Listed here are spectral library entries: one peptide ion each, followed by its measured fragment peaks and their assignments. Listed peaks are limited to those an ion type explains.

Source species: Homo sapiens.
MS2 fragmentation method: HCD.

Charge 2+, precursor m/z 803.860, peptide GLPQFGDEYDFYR
120.0809  20 = Imm-F
136.0757  7 = Imm-Y
143.1178  11 = a2
175.1193  11 = y1
183.1491  2 = internal LP-CO
198.1236  18 = internal PQ-CO
211.1433  3 = internal LP
226.1184  71 = internal PQ
338.1813  6 = y2
373.1854  11 = internal PQF
430.2084  4 = internal PQFG
485.2511  20 = y3
545.2363  7 = internal PQFGD
600.2778  9 = y4
661.2765  12 = y10-H2O(2+)
710.2958  22 = y11-NH3(2+)
718.8082  46 = y11(2+)
763.3403  15 = y5
874.3709  3 = y6-H2O
892.3814  22 = y6
1007.3999  9 = y7
1064.4304  59 = y8
1211.4998  100 = y9
1321.5532  3 = y10-H2O
1322.5347  13 = y10-NH3
1339.5566  13 = y10
1436.6174  11 = y11
Assignment confidence: 0.99